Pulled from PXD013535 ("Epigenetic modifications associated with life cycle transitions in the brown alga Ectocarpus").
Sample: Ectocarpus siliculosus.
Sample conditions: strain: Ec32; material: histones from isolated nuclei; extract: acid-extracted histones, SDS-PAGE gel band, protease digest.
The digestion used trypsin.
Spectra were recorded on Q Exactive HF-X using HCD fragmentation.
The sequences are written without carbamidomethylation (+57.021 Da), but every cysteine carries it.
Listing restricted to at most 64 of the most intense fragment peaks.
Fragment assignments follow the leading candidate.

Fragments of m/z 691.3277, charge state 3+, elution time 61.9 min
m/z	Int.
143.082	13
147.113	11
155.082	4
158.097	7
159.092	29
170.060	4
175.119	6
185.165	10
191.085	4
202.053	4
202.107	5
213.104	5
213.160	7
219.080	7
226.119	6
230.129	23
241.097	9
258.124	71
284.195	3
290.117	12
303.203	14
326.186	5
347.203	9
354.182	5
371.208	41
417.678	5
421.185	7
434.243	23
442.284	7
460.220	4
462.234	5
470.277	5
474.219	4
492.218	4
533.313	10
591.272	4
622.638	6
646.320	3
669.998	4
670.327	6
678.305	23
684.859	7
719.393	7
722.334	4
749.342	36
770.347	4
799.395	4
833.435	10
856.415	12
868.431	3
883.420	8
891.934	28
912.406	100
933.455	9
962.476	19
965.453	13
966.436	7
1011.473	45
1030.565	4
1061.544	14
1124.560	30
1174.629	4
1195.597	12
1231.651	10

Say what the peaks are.
m/z 143.082: b2
m/z 147.113: y1
m/z 159.092: W immonium
m/z 226.119: b3-CH4SO
m/z 290.117: b3
m/z 303.203: y3
m/z 434.243: y4
m/z 474.219: WVMG internal
m/z 533.313: y5
m/z 669.998: p-CH4SO³⁺
m/z 670.327: p-CH4SO³⁺+i
m/z 684.859: y12²⁺
m/z 719.393: y6
m/z 799.395: y14²⁺
m/z 833.435: y7
m/z 856.415: y15²⁺
m/z 883.420: y16-NH3²⁺
m/z 891.934: y16²⁺
m/z 933.455: y17-CH4SO²⁺
m/z 962.476: y8
m/z 965.453: y17²⁺
m/z 1061.544: y9
m/z 1174.629: y10
m/z 1231.651: y11

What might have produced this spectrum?
AAM(+15.99)ANNDHGLVENWVMGVK (confident)
Further peaks fit a co-eluting peptide: WALVYASEDATR (2+), giving y1 175.119, b2 258.124, y3 347.203, b3 371.208, y4 462.234, b4 470.277, y5 591.272, y6 678.305, y7 749.342, y8 912.406, y9 1011.473, y10 1124.560, y11 1195.597